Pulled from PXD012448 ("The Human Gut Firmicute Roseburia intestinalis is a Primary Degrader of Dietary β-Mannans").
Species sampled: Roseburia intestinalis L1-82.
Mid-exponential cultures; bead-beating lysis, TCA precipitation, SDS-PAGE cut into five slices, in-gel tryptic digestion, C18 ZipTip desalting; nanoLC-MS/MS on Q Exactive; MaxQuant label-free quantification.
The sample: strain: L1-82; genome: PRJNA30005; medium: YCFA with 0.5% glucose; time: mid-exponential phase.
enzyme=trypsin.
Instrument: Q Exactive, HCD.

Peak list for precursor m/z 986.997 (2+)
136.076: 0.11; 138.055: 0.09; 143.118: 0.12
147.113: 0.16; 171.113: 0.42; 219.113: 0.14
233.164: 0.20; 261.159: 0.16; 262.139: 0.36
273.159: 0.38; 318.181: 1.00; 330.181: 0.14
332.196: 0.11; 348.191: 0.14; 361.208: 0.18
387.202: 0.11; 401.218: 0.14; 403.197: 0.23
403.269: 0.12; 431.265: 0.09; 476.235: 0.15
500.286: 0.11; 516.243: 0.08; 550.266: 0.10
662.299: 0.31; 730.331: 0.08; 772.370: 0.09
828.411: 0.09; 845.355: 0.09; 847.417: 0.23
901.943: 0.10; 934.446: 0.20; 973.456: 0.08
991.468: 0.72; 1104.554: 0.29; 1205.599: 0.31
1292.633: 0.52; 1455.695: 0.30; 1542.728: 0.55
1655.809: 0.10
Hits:
- VAFLSYSTLGSGKGEDVDK, 0.99
Mods: none
Formula: C87H137N21O31
Share of listed intensity explained: 84%
Bond coverage: 15 of 18
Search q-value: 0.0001
Source protein: Phosphate acetyltransferase (pta, C7GFE6)
Location: 222-240
Measured neutral mass: 1971.979 Da
Residues whose order the peaks leave open: V1-A2, G12-K13, G14-E15
What each peak is: [(136.076, "immonium Y"), (143.118, "a2+"), (147.113, "y1+"), (171.113, "b2+"), (219.113, "internal AF"), (233.164, "internal FL-CO"), (261.159, "internal FL"), (262.139, "y2+"), (318.181, "b3+"), (330.181, "internal FLS-H2O"), (332.196, "internal AFL"), (348.191, "internal FLS"), (361.208, "y3+"), (403.269, "a4+"), (431.265, "b4+"), (476.235, "y4+"), (500.286, "b5-H2O+"), (662.299, "y6+"), (828.411, "y16++"), (847.417, "y8+"), (901.943, "y17++"), (934.446, "y9+"), (973.456, "y10-H2O+"), (991.468, "y10+"), (1104.554, "y11+"), (1205.599, "y12+"), (1292.633, "y13+"), (1455.695, "y14+"), (1542.728, "y15+"), (1655.809, "y16+")]